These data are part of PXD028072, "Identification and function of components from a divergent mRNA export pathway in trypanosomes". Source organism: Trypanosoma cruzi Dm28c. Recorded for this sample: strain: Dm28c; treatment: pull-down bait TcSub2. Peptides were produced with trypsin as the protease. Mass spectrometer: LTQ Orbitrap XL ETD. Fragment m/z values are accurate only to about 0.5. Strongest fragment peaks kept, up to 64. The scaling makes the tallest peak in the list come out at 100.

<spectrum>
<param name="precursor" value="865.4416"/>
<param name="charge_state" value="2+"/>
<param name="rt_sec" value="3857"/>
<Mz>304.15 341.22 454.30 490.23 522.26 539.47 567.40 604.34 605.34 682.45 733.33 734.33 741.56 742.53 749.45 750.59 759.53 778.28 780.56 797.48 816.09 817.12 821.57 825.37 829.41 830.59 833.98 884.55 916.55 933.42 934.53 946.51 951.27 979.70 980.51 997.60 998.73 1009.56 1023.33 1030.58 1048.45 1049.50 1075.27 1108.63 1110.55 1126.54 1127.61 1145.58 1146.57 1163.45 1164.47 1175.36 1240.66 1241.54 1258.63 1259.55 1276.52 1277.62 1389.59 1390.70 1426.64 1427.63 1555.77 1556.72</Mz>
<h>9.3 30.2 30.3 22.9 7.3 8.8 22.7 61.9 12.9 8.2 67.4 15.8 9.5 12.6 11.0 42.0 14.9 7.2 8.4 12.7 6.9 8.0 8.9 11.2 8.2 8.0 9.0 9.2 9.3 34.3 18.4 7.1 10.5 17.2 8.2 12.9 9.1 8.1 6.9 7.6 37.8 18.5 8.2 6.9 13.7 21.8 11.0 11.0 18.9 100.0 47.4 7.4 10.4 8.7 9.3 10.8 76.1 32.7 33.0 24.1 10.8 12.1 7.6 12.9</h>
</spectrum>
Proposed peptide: VLQIIDDSIENWER (prob. 99%)
PTMs: none; Chemical formula: C76H120N20O26; Mass error: +0.2 ppm; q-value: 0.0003; Protein: Chorein N-terminal domain-containing protein (TCDM_08064, V5BHK6); Position in protein: 889-902; Species: Trypanosoma cruzi; Precursor neutral mass: 1728.869 Da
Explained peaks: y9+ (1163.45), y10+ (1276.52), y5+ (733.33), y4+ (604.34), y9+ isotope (1164.47), y12-H2O++ (750.59), y8+ (1048.45), y7+ (933.42), y11+ (1389.59), y10+ isotope (1277.62), b4+ (454.30), b3+ (341.22), y11+ isotope (1390.70), y3+ (490.23), b5+ (567.40), b10+ (1126.54), y8+ isotope (1049.50), y7+ isotope (934.53), y5+ isotope (734.33), y12++ (759.53), y4+ isotope (605.34), b9+ (997.60), b7+ (797.48), b10+ isotope (1127.61), y9-H2O+ (1145.58), b12+ (1426.64), y10-NH3+ (1259.55), b11+ (1240.66), y2+ (304.15), y10-H2O+ (1258.63), b8+ (884.55), b9+ isotope (998.73), a5+ (539.47), b11+ isotope (1241.54), y6-NH3+ (829.41), b6+ (682.45), b13+ (1555.77), y8-H2O+ (1030.58), y13++ (816.09), b10-H2O+ (1108.63)